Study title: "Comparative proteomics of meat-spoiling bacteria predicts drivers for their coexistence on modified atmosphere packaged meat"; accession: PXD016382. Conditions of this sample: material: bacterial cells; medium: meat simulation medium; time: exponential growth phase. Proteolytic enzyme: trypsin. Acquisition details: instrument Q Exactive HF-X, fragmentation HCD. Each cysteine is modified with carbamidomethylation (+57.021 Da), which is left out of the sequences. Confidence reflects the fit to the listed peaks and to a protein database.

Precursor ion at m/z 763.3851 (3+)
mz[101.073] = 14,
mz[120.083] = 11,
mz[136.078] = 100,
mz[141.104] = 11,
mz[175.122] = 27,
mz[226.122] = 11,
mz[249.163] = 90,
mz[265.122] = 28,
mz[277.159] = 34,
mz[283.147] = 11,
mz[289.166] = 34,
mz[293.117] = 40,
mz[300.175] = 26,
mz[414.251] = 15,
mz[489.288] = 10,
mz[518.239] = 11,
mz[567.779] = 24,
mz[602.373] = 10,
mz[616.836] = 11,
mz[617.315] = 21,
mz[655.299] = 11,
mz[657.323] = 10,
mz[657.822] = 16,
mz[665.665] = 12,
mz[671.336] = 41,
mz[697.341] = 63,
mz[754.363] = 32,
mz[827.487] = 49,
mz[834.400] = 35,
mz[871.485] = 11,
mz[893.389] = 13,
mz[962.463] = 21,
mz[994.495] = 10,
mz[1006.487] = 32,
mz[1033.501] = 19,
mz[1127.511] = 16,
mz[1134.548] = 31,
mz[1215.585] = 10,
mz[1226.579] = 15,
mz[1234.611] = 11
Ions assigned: 175.122 [y1 +R], 697.341 [y5], 834.400 [y6 +H], 962.463 [y7 +Q], 1033.501 [y8 +A], 1134.548 [y9 +T], 567.779 [y9++], 617.315 [y10++ +V], 754.363 [y12-H2O++], 101.073 [imm(Q)], 120.083 [imm(F)], 136.078 [imm(Y)]
Hits:
* TFKGSELEYVTAQHPFYDR | 0.90
Modifications: none; Elemental formula: C105H150N26O32; Error: +18.6 ppm; Explained intensity: 40%; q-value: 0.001; Source protein: Isoleucine--tRNA ligase (ileS, A0A1D2JR27); Organism: Brochothrix thermosphacta
Apparently also in the isolation window: LAGLCHDLNYSSQPQILSNR [z=3] - 289.166 [y2], 489.288 [y4], 602.373 [y5], 827.487 [y7], 994.495 [b9]